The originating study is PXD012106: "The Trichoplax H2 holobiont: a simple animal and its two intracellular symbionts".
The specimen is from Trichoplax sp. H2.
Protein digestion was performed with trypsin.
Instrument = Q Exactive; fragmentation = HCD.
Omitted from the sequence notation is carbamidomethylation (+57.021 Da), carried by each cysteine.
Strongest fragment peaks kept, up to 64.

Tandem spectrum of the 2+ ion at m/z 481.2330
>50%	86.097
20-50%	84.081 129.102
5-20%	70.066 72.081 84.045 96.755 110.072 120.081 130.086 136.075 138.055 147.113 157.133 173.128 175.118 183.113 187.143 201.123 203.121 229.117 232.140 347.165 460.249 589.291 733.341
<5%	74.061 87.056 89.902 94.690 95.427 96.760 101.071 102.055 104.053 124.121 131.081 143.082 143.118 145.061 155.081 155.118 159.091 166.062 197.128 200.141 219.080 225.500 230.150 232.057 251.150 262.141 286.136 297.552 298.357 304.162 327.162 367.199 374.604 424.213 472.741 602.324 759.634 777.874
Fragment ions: y1 175.118; y2 232.140; y3 347.165; y4 460.249; y5 589.291; y7 733.341; b2 229.117; b3 286.136; a2 201.123; internal GS 145.061; immonium E-H2O 84.045; immonium L/I 86.097; immonium E 102.055
Suggested sequence: LDGSELDGR, probability 0.99
Modifications: none
Share of listed intensity explained: 45%
Observed mass: 960.451 Da
Residues whose order the peaks leave open: L1-D2